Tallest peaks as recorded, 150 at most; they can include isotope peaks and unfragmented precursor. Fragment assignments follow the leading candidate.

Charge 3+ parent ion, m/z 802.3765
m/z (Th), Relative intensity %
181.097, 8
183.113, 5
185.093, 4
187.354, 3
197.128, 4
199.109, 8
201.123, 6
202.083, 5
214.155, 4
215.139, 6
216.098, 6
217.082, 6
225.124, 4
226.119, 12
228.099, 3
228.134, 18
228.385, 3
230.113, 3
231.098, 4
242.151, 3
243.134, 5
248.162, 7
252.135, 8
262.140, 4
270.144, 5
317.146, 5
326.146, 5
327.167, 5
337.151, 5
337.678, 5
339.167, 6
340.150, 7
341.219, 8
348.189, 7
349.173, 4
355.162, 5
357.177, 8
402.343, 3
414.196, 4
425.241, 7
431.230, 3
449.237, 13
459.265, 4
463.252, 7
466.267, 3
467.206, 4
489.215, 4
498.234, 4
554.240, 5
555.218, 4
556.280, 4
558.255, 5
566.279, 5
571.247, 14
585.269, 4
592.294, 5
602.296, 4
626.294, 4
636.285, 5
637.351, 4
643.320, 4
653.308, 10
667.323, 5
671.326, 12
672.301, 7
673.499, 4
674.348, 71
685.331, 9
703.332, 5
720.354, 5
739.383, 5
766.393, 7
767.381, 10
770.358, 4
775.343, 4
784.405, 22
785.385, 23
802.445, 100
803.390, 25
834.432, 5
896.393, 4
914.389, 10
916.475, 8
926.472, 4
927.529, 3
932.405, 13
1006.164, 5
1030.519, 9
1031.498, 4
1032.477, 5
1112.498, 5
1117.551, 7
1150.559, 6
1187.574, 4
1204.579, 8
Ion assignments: 674.35 = y6 | 785.39 = y7-18 | 449.24 = y4 | 932.41 = b9 | 914.39 = b9-18 | 1030.52 = y9 | 357.18 = internal NIE | 1204.58 = y11 | 916.48 = y8 | 252.14 = internal PTA-18 | 1117.55 = y10 | 348.19 = y3 | 339.17 = internal NIE-18 | 1112.50 = b11-18 | 327.17 = internal PQT | 337.68 = y6(2+) | 355.16 = internal EPQ | 270.14 = internal PTA | 337.15 = internal EPQ-18 | 558.26 = internal PTASSN | 317.15 = internal QTS | 225.12 = y4(2+) | 431.23 = y4-18
Possible identities:
1) LGMTEDSPTPTASSNIEPQTSNK [0.90]
Modified residues: none
Share of listed intensity explained: 31%
Backbone bonds with an ion: 8 of 22
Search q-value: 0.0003
Protein's organism: Saccharomyces cerevisiae
Precursor neutral mass: 2404.108 Da
Order not fixed by the main ion series: L1-T9, P10-A12, I16-E17, P18-Q19, S21-K23

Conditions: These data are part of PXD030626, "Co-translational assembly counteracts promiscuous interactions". Species sampled: Saccharomyces cerevisiae. enzyme=trypsin. Which instrument? Orbitrap Fusion Lumos. Where isotope peaks gave a fragment's charge, it was converted to its singly charged m/z.